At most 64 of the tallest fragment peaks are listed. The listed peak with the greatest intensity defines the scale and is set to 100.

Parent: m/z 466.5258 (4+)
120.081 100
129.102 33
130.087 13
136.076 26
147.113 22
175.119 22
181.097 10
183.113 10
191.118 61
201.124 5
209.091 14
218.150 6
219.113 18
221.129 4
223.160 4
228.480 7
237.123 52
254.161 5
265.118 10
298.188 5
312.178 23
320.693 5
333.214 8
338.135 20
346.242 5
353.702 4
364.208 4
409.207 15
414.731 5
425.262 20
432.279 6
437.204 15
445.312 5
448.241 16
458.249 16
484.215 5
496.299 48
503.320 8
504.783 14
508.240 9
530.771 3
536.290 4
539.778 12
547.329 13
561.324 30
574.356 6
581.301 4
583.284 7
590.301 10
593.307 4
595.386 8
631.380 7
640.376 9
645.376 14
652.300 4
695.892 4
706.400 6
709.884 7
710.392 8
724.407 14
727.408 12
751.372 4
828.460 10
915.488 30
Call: RPLQEDRLLPAEVKAK (99%)
Theoretical neutral mass: 1862.0738 Da; Error: +0.2 ppm; Intensity explained: 24%; Bonds covered: 9 of 15; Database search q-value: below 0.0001; Protein match: Protein Wiz (WIZ, O95785); Protein positions: 1357-1372; Taxon: Homo sapiens; Observed mass: 1862.074 Da; Order not fixed by the main ion series: R1-P2, L3-R7, P10-A11
Peak annotations:
120.081 100 ?
129.102 33 y1-18
130.087 13 y1-17
136.076 26 ?
147.113 22 y1
175.119 22 b3-18(2+)
181.097 10 ?
183.113 10 ?
191.118 61 ?
201.124 5 y2-17
209.091 14 ?
218.150 6 y2
219.113 18 ?
221.129 4 ?
223.160 4 y4(2+)
228.480 7 ?
237.123 52 ?
254.161 5 b2
265.118 10 ?
298.188 5 ?
312.178 23 ?
320.693 5 ?
333.214 8 ?
338.135 20 ?
346.242 5 y3
353.702 4 ?
364.208 4 ?
409.207 15 ?
414.731 5 ?
425.262 20 ?
432.279 6 ?
437.204 15 ?
445.312 5 y4
448.241 16 b7(2+)
458.249 16 ?
484.215 5 ?
496.299 48 ?
503.320 8 ?
504.783 14 b8(2+)
508.240 9 ?
530.771 3 ?
536.290 4 ?
539.778 12 ?
547.329 13 ?
561.324 30 b9(2+)
574.356 6 y5
581.301 4 ?
583.284 7 ?
590.301 10 ?
593.307 4 ?
595.386 8 ?
631.380 7 ?
640.376 9 ?
645.376 14 b11(2+)
652.300 4 ?
695.892 4 ?
706.400 6 ?
709.884 7 b12(2+)
710.392 8 b12(2+) iso1
724.407 14 ?
727.408 12 ?
751.372 4 ?
828.460 10 ?
915.488 30 ?
Apparently also in the isolation window: AFTYSTSHAVSVK [z=3] - b2 at 219.113 | y3 at 333.214 | y4 at 432.279 | y5 at 503.320 | y6 at 640.376 | y7 at 727.408 | y8 at 828.460 | y9 at 915.488

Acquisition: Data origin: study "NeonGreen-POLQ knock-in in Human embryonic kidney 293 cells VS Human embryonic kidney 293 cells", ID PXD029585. The material is from Homo sapiens. The sample: strain: HEK-293T; material: nuclear extract; extract: mNeonGreen-Trap immunoprecipitation. The peptides result from digestion with trypsin. Measured on Orbitrap Exploris 480 (HCD).